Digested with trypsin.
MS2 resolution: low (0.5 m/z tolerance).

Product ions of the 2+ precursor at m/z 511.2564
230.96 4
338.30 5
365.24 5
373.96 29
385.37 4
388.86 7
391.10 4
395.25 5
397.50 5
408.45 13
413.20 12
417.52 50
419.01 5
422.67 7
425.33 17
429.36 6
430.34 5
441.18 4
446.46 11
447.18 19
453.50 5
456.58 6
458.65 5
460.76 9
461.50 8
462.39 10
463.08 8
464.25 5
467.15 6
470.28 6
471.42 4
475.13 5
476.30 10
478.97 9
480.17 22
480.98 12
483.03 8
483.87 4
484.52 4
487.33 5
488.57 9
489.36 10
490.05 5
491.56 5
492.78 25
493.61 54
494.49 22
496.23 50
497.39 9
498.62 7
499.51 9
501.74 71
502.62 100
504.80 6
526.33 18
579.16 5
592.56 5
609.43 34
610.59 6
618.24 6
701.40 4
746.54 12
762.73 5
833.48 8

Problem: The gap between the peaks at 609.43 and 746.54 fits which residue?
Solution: The residue matching the gap of 137.11 is histidine (H), residue mass 137.06.

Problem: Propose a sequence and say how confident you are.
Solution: TSSHLASYR - 99%

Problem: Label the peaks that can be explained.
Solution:
y2	338.30
y3	425.33
y4	496.23
y5	609.43
y6	746.54
y6^2	373.96
y7	833.48
y7^2	417.52
y8^2	460.76
b4	413.20
b5	526.33
b4-18	395.25
prec-18^2	502.62
y4 iso1	497.39
y5 iso1	610.59

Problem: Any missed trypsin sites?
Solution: It has none.

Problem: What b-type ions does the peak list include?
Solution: b4 and b5.

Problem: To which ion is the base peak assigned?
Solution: m/z 502.62 represents prec-18^2, namely the whole peptide after loss of water.

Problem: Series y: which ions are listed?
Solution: y2, y3, y4, y5, y6, y7 and y8.